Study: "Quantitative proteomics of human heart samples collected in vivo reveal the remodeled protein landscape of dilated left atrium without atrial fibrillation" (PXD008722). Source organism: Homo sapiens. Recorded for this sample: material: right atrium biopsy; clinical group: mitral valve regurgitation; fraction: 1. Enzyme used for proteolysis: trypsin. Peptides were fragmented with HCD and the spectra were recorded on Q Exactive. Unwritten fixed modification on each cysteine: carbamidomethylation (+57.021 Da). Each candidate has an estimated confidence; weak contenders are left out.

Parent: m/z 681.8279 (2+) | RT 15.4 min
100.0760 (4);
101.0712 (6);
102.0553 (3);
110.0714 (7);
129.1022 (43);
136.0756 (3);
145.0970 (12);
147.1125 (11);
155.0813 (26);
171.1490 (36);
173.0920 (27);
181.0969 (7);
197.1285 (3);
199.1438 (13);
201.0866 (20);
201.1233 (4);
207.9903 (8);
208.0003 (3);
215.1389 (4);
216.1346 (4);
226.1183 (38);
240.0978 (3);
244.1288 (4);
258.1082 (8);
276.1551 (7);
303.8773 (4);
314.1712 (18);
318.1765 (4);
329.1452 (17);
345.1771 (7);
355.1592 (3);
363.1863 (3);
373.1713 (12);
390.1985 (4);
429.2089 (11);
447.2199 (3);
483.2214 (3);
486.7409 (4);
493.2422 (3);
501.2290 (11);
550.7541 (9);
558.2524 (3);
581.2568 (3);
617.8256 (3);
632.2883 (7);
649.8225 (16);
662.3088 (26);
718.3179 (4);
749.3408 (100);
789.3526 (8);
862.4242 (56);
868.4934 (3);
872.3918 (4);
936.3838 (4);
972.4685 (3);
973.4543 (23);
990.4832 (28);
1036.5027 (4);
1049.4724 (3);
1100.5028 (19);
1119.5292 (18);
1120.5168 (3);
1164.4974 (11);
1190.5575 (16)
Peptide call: ATAEQISSQT[Formyl]GNK
Confidence: probable, 90%
PTMs: formylation on T10
Monoisotopic mass: 1361.6423 Da
Precursor mass error: -0.8 ppm
Intensity explained: 71%
Backbone bonds with an ion: 9 of 12
From protein: 2,4-dienoyl-CoA reductase [(3E)-enoyl-CoA-producing], mitochondrial (DECR1, Q16698)
Location: 98-110
Organism: Homo sapiens
Precursor neutral mass: 1361.641 Da
Order not shown by the fragments: A1-T2, S8-Q9, G11-N12
Assigned peaks: imm Q 101.0712, imm E 102.0553, y1-H2O 129.1022, a2 145.0970, y1 147.1125, b2-H2O 155.0813, b2 173.0920, AE internal 201.0866, IS internal 201.1233, a3 216.1346, b3-H2O 226.1183, EQ-H2O internal 240.0978, b3 244.1288, EQ internal 258.1082, y3 318.1765, AEQ internal 329.1452, a4 345.1771, b4-H2O 355.1592, b4 373.1713, y4-H2O 429.2089, y4 447.2199, b5-H2O 483.2214, y9-H2O++ 486.7409, b5 501.2290, y5-NH3 558.2524, y6 662.3088, y7 749.3408, y8 862.4242, y9-H2O 972.4685, y9-NH3 973.4543, y9 990.4832, y10 1119.5292, y11 1190.5575